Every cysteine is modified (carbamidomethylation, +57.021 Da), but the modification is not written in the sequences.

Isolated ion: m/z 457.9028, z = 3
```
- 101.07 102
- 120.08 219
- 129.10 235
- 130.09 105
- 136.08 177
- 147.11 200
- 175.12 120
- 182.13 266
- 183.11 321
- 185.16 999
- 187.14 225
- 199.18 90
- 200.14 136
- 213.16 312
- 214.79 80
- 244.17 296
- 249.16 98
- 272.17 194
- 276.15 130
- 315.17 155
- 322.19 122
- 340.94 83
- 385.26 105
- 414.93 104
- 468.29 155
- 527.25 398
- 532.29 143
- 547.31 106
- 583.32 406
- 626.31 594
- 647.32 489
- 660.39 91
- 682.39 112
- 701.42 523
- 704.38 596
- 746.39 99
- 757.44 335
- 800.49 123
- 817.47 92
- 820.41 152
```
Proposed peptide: KADPDVVDM(+15.99)LPR, probability 99%
Modifications: oxidation on M9
Molecular formula: C58H98N16O20S
Share of listed intensity explained: 40%
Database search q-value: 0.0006
Order not shown by the fragments: K1-A2, P4-D5
Fragment annotation:
```
- 101.07 102 ?
- 120.08 219 ?
- 129.10 235 ?
- 130.09 105 ?
- 136.08 177 ?
- 147.11 200 ?
- 175.12 120 y1+
- 182.13 266 b2-H2O+
- 183.11 321 b2-NH3+
- 185.16 999 ?
- 187.14 225 ?
- 199.18 90 ?
- 200.14 136 b2+
- 213.16 312 ?
- 214.79 80 ?
- 244.17 296 ?
- 249.16 98 ?
- 272.17 194 y2+
- 276.15 130 ?
- 315.17 155 b3+
- 322.19 122 ?
- 340.94 83 ?
- 385.26 105 y3+
- 414.93 104 ?
- 468.29 155 y4-CH4SO+
- 527.25 398 b5+
- 532.29 143 y4+
- 547.31 106 ?
- 583.32 406 y5-CH4SO+
- 626.31 594 b6+
- 647.32 489 y5+
- 660.39 91 ?
- 682.39 112 y6-CH4SO+
- 701.42 523 ?
- 704.38 596 ?
- 746.39 99 y6+
- 757.44 335 ?
- 800.49 123 ?
- 817.47 92 ?
- 820.41 152 ?
```

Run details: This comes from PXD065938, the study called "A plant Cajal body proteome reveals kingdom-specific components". The sample was taken from Nicotiana benthamiana. Conditions of this sample: material: leaf; extract: streptavidin-enriched biotinylated proteins; treatment: biotin labelling; method: Q Exactive HF, top7; pooled peak list. Cleavage enzyme: trypsin. Fragments with a clear isotope pattern were recalculated as singly charged ions.